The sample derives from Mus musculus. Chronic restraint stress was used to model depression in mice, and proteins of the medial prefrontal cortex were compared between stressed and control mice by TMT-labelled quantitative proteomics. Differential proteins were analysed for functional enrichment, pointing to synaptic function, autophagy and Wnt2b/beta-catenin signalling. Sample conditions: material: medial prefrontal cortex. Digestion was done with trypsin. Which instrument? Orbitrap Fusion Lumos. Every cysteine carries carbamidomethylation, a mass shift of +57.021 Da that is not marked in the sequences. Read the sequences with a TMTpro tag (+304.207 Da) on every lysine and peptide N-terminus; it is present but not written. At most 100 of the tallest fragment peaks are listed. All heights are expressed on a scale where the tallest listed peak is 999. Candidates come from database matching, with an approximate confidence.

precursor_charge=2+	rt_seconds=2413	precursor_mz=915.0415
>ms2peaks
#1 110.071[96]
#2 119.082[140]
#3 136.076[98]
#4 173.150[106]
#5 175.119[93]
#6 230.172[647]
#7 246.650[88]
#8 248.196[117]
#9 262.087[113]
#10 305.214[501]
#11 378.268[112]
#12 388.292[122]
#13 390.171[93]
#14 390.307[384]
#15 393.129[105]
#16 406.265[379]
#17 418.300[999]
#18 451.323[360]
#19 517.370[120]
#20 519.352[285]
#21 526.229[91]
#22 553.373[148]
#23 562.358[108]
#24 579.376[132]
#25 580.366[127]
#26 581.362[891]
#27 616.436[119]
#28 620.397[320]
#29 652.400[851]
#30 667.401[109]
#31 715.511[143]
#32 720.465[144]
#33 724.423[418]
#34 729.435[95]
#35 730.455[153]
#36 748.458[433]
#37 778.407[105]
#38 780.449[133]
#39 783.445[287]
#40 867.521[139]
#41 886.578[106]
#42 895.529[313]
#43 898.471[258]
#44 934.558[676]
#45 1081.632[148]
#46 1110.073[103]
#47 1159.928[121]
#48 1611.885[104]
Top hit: TITQFPIGSEK
P(correct): 0.99
Formula: C71[13C]14H139N15[15N]4O24
Share of listed intensity explained: 39%
Bonds covered: 9 of 10
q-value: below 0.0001
Source protein: Thrombospondin type-1 domain-containing protein 7A (Thsd7a, Q69ZU6)
Residues: 380-390
Species: Mus musculus
Order not shown by the fragments: P6-I7
Assignments: [(305.214, "whole tag"), (378.268, "a1"), (406.265, "b1"), (451.323, "y1"), (519.352, "b2"), (562.358, "y2-H2O"), (580.366, "y2"), (620.397, "b3"), (667.401, "y3"), (720.465, "a4"), (724.423, "y4"), (730.455, "b4-H2O"), (748.458, "b4"), (895.529, "b5"), (934.558, "y6"), (1081.632, "y7")]